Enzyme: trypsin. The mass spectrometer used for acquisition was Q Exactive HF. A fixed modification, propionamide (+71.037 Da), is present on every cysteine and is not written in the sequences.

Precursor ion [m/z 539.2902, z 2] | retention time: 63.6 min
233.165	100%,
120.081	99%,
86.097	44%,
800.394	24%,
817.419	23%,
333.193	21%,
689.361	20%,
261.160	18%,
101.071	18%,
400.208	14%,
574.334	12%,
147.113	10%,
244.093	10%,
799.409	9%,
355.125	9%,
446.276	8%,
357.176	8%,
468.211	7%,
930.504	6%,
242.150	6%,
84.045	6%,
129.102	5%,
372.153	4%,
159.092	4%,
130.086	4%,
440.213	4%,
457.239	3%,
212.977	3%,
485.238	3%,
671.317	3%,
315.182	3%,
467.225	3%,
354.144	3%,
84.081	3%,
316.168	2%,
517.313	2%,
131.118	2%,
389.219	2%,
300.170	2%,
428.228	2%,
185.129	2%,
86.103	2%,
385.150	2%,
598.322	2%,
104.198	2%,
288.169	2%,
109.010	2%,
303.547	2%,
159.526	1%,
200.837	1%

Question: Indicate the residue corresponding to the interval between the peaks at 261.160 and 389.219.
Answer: The match is glutamine (Q): gap 128.059, residue mass 128.059.

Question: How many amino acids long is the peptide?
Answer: Residues: 9.

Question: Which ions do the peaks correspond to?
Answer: 233.165: a2, 120.081: imm F, 86.097: imm L/I, 800.394: y7-NH3, 817.419: y7, 333.193: y2, 689.361: y6, 261.160: b2, 101.071: imm Q, 400.208: y7-H2O++, 574.334: y5, 147.113: y1, 244.093: internal QD, 799.409: y7-H2O, 446.276: y3, 357.176: internal LQD, 930.504: y8, 242.150: internal LQ, 84.045: imm Q-NH3, 129.102: y1-H2O, 372.153: internal QDGA, 159.092: imm W, 130.086: y1-NH3, 457.239: y8-NH3++, 315.182: y2-H2O, 84.081: imm K-NH3, 316.168: y2-NH3, 517.313: y4, 389.219: b3, 300.170: internal LW, 428.228: internal GALW, 185.129: internal AL

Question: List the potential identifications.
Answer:
* FLQDGALWK - near certain, 99%